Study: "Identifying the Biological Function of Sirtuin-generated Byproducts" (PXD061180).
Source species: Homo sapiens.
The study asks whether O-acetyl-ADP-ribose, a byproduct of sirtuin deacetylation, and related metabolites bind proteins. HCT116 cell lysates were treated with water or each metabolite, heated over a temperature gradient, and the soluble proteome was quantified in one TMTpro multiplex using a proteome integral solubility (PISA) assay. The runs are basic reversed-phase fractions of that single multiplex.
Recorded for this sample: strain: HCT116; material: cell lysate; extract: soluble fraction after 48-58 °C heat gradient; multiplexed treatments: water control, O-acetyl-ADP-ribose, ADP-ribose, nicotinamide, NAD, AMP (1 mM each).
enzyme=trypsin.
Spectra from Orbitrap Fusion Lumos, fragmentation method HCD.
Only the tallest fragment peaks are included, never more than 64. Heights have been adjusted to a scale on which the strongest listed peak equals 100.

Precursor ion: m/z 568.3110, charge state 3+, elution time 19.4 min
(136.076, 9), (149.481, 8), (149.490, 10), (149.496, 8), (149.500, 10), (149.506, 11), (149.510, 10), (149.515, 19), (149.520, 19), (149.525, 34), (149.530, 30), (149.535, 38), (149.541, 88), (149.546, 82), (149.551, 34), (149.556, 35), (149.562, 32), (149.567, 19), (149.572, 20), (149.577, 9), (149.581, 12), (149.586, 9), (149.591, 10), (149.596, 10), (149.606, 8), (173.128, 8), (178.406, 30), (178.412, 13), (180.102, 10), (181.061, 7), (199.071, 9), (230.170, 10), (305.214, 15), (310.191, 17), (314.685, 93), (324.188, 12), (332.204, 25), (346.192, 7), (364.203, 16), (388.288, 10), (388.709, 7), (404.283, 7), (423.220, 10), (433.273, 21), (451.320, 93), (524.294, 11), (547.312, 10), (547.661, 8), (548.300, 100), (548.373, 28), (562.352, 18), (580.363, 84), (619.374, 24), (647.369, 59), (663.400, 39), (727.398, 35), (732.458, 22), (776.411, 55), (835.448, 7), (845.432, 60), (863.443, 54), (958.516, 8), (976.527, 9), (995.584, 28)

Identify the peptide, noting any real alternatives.
[TMTpro]-QDVESLM[Oxidation]EK[TMTpro]
How sure: very strong

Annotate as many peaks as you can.
451.320 = y1 +K[TMTpro], 580.363 = y2 +E, 727.398 = y3 +M[Oxidation], 364.203 = y3++, 433.273 = b1 +[TMTpro]-Q, 548.300 = b2 +D, 647.369 = b3 +V, 776.411 = b4 +E, 863.443 = b5 +S, 976.527 = b6 +L, 562.352 = y2-H2O, 663.400 = y3-CH4SO, 332.204 = y3-CH4SO++, 845.432 = b5-H2O, 958.516 = b6-H2O, 619.374 = a3, 835.448 = a5, 305.214 = intact tag

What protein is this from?
Coiled-coil domain-containing protein 91 (CCDC91, Q7Z6B0), residues 157 to 165.

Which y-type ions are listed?
y1, y2 and y3.